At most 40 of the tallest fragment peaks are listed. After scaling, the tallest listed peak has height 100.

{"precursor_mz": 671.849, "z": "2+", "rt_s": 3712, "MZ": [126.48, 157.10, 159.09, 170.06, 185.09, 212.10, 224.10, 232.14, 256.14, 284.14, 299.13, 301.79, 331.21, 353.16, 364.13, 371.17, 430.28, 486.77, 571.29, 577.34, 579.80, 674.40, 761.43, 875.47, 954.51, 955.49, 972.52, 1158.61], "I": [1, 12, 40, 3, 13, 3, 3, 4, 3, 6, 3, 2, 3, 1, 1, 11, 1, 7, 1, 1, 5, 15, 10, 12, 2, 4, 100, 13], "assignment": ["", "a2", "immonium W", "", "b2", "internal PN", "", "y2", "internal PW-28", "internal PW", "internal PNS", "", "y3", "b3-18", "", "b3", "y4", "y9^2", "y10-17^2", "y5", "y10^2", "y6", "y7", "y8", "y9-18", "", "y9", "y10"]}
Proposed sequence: SPWPNSPFVVGR
Assignment confidence: secure
Mods: none; Molecular formula: C63H91N17O16; Monoisotopic mass: 1341.6830 Da; Explained intensity: 95%; Bonds covered: 9 of 11; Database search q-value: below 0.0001; Neutral mass: 1341.683 Da; Residues whose order the peaks leave open: S1-P2, G11-R12

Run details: Sample organism: Sordaria macrospora. Sample details: strain: R19027 (wild type); genotype: wild type; genome: PRJNA391581; material: mycelium; time: 7 days; medium: BMM liquid medium; method: trypsin digestion, pH 8. Proteins were proteolysed with trypsin.